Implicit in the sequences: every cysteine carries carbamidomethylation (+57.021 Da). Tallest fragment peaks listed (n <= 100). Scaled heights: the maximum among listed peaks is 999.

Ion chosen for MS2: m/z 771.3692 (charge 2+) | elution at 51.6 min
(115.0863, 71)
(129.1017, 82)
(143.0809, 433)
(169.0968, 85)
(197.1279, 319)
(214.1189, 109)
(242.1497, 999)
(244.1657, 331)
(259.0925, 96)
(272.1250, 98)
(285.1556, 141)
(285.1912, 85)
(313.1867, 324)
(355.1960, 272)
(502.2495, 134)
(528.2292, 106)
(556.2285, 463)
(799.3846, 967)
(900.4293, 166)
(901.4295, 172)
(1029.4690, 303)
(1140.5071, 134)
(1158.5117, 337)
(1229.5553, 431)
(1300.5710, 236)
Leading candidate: AAVAAEETPAEEEPK
Reliability: near certain
Other contenders: none close
Modified residues: none; Mass error: -1.2 ppm; Intensity explained: 83%; Bonds covered: 9 of 14; Measured neutral mass: 1540.724 Da
Fragment assignments:
m/z 244.1657: y2
m/z 502.2495: y4
m/z 799.3846: y7
m/z 900.4293: y8
m/z 1029.4690: y9
m/z 1158.5117: y10
m/z 1229.5553: y11
m/z 1300.5710: y12
m/z 143.0809: b2
m/z 242.1497: b3
m/z 313.1867: b4
m/z 129.1017: y1-H2O
m/z 355.1960: y3-H2O
m/z 1140.5071: y10-H2O
m/z 115.0863: a2
m/z 285.1912: a4
m/z 169.0968: internal PA
m/z 259.0925: internal EE
m/z 272.1250: internal AAE
m/z 901.4295: y8 iso1

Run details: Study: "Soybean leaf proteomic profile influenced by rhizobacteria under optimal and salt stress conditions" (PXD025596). The origin of the sample is Glycine max. The peptides result from digestion with trypsin. Source instrument: Q Exactive HF.